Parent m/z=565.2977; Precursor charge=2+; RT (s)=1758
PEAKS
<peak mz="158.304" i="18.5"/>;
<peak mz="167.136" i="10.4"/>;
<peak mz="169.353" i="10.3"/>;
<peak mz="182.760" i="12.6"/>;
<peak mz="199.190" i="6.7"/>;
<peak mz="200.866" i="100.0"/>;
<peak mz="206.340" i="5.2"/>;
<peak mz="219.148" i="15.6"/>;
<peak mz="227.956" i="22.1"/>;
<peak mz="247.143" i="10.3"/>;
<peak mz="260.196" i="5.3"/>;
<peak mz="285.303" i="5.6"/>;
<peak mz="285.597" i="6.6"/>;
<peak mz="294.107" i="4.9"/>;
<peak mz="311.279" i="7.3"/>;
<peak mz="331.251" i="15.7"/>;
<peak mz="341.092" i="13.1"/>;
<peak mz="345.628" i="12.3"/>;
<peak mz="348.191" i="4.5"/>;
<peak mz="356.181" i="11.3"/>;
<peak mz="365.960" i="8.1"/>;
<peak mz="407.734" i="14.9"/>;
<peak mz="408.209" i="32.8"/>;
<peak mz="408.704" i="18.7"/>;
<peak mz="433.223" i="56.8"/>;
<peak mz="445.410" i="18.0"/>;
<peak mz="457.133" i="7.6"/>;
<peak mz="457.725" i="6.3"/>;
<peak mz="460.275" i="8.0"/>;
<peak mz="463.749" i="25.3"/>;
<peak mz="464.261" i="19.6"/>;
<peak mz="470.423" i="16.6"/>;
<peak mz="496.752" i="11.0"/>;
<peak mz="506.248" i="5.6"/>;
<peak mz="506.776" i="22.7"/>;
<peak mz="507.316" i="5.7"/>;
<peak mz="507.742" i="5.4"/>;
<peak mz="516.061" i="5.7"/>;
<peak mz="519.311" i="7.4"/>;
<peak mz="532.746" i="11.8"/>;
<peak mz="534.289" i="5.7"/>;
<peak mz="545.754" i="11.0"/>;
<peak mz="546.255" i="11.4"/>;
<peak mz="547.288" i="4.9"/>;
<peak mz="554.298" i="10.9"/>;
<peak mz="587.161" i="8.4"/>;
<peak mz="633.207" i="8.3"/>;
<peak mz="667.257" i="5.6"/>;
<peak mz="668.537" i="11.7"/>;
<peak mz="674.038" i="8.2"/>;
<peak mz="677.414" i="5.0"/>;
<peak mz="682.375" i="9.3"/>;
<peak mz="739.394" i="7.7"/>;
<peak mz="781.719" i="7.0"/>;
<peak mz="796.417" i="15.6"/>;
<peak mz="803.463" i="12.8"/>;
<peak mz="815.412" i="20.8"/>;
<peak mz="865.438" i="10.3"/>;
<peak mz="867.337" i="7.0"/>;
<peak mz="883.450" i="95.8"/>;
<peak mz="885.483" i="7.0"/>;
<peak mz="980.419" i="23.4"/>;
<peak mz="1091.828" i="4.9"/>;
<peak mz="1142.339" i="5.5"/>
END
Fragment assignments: {"519.31": "y_5", "682.38": "y_6 +Y", "739.39": "y_7 +G", "796.42": "y_8 +G", "883.45": "y_9 +S", "247.14": "b_2 +VF", "865.44": "y_9-H2O", "433.22": "y_9-H2O^2", "219.15": "a_2"}
ID: VFSGGYSVSVK
Estimated probability: 0.99
Mods: none | Mass error: -0.6 ppm | Cleavages seen: 5 of 10 | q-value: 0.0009 | Protein: Vitellogenin domain-containing protein (A0A8R2AMY0) | Position in protein: 1248-1258 | Organism: Bombyx mori

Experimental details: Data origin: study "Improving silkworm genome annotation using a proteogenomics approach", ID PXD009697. Sample: Bombyx mori. Proteogenomic reannotation of the silkworm genome using about 9.8 million mass spectra pooled from earlier proteomics analyses of many silkworm tissues (silk glands, gonads, head, brain, endocrine glands, hemolymph, fat body, embryo) of domestic silkworm and posterior silk gland of wild silkworm. Spectra were searched to find new genes, splice variants and corrected gene models. The proteins underwent trypsin digestion. Instrument for these spectra: LTQ Orbitrap.